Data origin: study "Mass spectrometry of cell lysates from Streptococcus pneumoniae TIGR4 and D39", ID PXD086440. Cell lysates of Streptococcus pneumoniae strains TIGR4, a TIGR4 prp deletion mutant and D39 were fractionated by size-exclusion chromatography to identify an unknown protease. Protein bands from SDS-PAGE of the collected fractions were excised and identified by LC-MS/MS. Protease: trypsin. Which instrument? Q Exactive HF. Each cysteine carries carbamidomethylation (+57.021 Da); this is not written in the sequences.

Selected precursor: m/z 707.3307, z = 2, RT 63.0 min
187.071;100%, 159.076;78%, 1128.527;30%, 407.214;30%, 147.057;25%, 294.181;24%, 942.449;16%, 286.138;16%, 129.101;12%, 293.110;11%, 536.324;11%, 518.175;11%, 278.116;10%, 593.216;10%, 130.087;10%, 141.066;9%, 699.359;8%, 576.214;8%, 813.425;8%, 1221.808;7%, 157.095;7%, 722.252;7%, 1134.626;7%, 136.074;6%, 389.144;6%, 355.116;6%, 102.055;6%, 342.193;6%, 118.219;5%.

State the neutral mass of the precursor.
Take the m/z, subtract 1.00728, multiply what remains by 2, and you get 1412.647 Da.

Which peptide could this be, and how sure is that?
1. DAVGEENYEIFK (near certain, 99%)

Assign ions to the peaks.
* 294.181 = y2
* 699.359 = y5
* 813.425 = y6
* 407.214 = y6 2+
* 942.449 = y7
* 1128.527 = y9
* 187.071 = b2
* 286.138 = b3
* 129.101 = y1-H2O
* 130.087 = y1-NH3
* 159.076 = a2
* 278.116 = int(NY)
* 293.110 = int(YE)
* 102.055 = Imm-E
* 136.074 = Imm-Y

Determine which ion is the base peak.
It is b2 at m/z 187.071: the first 2 residues (DA), charge 1+.

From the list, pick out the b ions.
b2 and b3.